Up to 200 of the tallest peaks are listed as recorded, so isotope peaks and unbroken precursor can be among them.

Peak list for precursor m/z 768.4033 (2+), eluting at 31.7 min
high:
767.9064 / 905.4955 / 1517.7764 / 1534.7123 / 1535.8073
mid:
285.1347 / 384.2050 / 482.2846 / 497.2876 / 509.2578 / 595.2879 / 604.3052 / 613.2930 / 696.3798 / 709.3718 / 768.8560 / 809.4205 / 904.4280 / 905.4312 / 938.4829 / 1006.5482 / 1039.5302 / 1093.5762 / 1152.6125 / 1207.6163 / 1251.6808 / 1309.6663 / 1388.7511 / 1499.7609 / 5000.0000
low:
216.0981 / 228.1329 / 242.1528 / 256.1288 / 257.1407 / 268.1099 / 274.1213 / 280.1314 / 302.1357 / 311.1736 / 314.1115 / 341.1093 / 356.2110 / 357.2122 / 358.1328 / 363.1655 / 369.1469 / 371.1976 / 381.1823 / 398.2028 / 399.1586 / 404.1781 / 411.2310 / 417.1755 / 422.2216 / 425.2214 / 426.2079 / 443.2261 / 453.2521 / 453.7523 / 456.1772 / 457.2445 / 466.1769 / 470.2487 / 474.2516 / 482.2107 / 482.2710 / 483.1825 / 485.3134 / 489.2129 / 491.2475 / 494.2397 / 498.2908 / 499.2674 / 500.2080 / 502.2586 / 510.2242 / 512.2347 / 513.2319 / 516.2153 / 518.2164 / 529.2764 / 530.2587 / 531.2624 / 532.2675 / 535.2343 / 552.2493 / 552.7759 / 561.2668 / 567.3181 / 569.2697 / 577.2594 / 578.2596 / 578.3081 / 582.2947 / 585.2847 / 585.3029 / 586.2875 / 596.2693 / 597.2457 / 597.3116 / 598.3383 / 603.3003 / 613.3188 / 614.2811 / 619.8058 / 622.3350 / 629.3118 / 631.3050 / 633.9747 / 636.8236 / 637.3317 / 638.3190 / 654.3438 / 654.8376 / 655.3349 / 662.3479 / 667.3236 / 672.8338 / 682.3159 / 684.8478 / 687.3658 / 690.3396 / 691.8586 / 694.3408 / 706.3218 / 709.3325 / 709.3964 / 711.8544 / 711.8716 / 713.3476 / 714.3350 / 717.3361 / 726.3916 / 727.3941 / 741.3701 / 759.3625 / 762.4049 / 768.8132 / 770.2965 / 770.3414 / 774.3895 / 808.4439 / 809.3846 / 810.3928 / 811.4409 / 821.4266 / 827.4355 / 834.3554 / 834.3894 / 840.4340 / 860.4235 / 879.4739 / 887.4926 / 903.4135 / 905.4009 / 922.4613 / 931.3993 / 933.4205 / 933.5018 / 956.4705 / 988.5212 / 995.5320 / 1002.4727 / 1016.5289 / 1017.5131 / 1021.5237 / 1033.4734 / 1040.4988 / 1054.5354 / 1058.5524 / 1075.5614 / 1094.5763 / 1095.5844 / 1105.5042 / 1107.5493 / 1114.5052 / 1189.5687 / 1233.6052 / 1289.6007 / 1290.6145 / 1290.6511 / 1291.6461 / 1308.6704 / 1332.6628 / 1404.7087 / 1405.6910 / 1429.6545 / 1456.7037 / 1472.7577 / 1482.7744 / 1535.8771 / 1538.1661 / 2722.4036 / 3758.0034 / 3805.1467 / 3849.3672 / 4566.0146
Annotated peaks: y4+ at 482.2846 | y5+ +D at 597.3116 | y6+ +V at 696.3798 | y8+ +QN at 938.4829 | y9+ +T at 1039.5302 | y10+ +I at 1152.6125 | y11+ +V at 1251.6808 | y12+ +H at 1388.7511 | b2+ +FH at 285.1347 | b3+ +V at 384.2050 | b4+ +I at 497.2876 | b5+ +T at 598.3383 | b6+ +Q at 726.3916 | b7+ +N at 840.4340 | b9+ +VD at 1054.5354 | y9-H2O+ at 1021.5237 | b6-NH3+ at 709.3718 | b11-NH3+ at 1207.6163 | b11-NH3++ at 604.3052 | b12-NH3++ at 672.8338 | a2+ at 257.1407 | a3+ at 356.2110 | parent+ at 1535.8073 | internal TQNV at 443.2261 | internal ITQN at 457.2445 | b4+ 13C at 498.2908 | b6+ 13C at 727.3941
Proposed peptide: FHVITQNVDGLHR
Chance of being right: 90%
Runners-up: nothing close
PTMs: none
Elemental formula: C68H106N22O19
Error: -5.5 ppm
Intensity explained: 35%
Protein match: NAD-dependent protein deacylase (EDS130_LOCUS36248, A0A815LHU9)
Position in protein: 104-116
Precursor neutral mass: 1534.792 Da

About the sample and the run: Origin (species): Adineta vaga. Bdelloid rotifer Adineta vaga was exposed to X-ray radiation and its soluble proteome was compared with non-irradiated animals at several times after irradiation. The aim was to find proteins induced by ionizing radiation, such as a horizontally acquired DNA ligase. The sample: material: whole animal soluble protein extract. The enzyme used for digestion was trypsin. The instrument in this experiment was timsTOF Pro.